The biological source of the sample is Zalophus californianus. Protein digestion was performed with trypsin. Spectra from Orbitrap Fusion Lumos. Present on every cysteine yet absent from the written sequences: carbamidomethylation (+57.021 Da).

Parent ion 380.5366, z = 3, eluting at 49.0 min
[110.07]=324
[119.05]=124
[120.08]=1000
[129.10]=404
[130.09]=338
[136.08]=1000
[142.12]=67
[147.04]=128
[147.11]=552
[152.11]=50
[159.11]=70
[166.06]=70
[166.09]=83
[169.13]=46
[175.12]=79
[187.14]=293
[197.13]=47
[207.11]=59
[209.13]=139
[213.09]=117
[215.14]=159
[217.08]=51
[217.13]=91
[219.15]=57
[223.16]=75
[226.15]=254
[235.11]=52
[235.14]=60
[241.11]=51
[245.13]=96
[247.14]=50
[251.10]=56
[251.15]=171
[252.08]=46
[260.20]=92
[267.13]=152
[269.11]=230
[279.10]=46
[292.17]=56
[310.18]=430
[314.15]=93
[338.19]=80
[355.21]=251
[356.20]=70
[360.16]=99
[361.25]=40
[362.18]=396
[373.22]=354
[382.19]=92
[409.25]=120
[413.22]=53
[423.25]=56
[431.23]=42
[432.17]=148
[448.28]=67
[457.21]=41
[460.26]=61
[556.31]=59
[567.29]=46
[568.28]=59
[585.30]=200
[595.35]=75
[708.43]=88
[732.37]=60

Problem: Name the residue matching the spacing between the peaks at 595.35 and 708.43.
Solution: The observed gap, 113.08, agrees with the residue mass of leucine or isoleucine (L/I), 113.08.

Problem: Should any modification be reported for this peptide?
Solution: Negative.

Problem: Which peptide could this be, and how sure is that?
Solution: YMHLFSTIK
Confidence in the match: 99%

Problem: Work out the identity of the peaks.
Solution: 110.07 imm H; 120.08 imm F; 129.10 y1-H2O; 130.09 y1-NH3; 136.08 imm Y; 147.11 y1; 260.20 y2; 361.25 y3; 382.19 int MHL; 423.25 y7 2+; 432.17 b3; 448.28 y4; 595.35 y5; 708.43 y6
Likely also present: KPFPDFVYK [z=3] - 226.15 b2; 310.18 y2; 373.22 b3; 409.25 y3; 556.31 y4; 585.30 b5; 732.37 b6